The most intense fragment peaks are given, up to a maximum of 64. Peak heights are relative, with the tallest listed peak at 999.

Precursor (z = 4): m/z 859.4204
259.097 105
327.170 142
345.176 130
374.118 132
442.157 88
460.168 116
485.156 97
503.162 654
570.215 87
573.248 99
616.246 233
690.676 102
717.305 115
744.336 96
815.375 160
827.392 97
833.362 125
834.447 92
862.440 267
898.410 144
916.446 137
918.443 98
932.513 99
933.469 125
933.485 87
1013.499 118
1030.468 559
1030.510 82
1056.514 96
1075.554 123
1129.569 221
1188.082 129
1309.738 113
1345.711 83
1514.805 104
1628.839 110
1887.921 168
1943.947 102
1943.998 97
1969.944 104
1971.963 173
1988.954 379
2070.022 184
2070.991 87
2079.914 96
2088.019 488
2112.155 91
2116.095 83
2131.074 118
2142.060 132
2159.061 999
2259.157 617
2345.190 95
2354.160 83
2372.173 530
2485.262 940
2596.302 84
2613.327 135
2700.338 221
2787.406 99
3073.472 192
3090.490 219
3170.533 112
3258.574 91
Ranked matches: {"DEEEIKATNPVATERFGTVAVNLQSSSTDPATG": "firm, 99%"}
Formula: C144H232N40O57
Share of listed intensity explained: 65%
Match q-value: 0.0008
Residues the ladder does not order: D1-E3, T8-N9, P10-G17, S27-D29, P30-A31, T32-G33
Fragment ions:
259.097 105 unknown
327.170 142 y4-H2O
345.176 130 y4
374.118 132 b3
442.157 88 unknown
460.168 116 unknown
485.156 97 b4-H2O
503.162 654 b4
570.215 87 unknown
573.248 99 unknown
616.246 233 b5
690.676 102 unknown
717.305 115 y8-H2O
744.336 96 b6
815.375 160 b7
827.392 97 unknown
833.362 125 unknown
834.447 92 unknown
862.440 267 unknown
898.410 144 b8-H2O
916.446 137 unknown
918.443 98 unknown
932.513 99 unknown
933.469 125 unknown
933.485 87 unknown
1013.499 118 unknown
1030.468 559 b9
1030.510 82 unknown
1056.514 96 unknown
1075.554 123 unknown
1129.569 221 b21 2+
1188.082 129 unknown
1309.738 113 unknown
1345.711 83 unknown
1514.805 104 unknown
1628.839 110 unknown
1887.921 168 b17
1943.947 102 unknown
1943.998 97 unknown
1969.944 104 unknown
1971.963 173 unknown
1988.954 379 b18
2070.022 184 b19-H2O
2070.991 87 b19-NH3
2079.914 96 unknown
2088.019 488 b19
2112.155 91 unknown
2116.095 83 unknown
2131.074 118 a20
2142.060 132 unknown
2159.061 999 b20
2259.157 617 unknown
2345.190 95 unknown
2354.160 83 b22-H2O
2372.173 530 b22
2485.262 940 b23
2596.302 84 b24-NH3
2613.327 135 b24
2700.338 221 b25
2787.406 99 b26
3073.472 192 b29-NH3
3090.490 219 b29
3170.533 112 b30-NH3
3258.574 91 b31

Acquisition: Sample conditions: organism: adeno-associated virus (recombinant vector); material: purified recombinant AAV vector preparation. The proteins had been digested by Asp-N. Instrument: timsTOF fleX MALDI-2.